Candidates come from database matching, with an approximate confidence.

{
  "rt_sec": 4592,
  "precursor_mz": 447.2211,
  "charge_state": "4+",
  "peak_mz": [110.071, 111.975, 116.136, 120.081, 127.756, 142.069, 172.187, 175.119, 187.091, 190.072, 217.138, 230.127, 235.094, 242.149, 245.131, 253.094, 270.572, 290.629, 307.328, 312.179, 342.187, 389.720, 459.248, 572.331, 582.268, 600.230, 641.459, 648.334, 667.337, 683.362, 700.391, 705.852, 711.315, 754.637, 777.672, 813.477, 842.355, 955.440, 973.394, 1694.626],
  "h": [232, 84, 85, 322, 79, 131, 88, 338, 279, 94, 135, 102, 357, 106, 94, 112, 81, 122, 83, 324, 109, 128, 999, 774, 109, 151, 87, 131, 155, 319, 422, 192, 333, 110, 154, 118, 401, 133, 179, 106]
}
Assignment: MMLDHCLELQLFHR (confidence 99%)
Modifications: none
Calculated monoisotopic mass: 1784.8524 Da
Mass error: +1.6 ppm
Cleavages seen: 8 of 13
Neutral mass: 1784.855 Da
Order taken from the database: M1-L3, H5-E8
What each peak is: 110.071 is imm(H); 120.081 is imm(F); 175.119 is y1; 217.138 is int ML-CO; 230.127 is y3++; 235.094 is a2; 242.149 is int LQ; 245.131 is int ML; 253.094 is int DH; 312.179 is y2; 342.187 is y5-NH3++; 459.248 is y3; 572.331 is y4; 648.334 is y10++; 683.362 is y5-NH3; 700.391 is y5; 705.852 is y11++; 813.477 is y6; 973.394 is b8

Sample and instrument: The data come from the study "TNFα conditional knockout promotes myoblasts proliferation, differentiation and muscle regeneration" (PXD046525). Taxon: Mus musculus. Sample conditions: material: primary myoblasts; genotype: floxed control (Tnf flox); time: 2 days differentiation; extract: nuclear protein fraction. Digestion protease: trypsin. Instrument used: Orbitrap Exploris 480. Fragmentation used: HCD.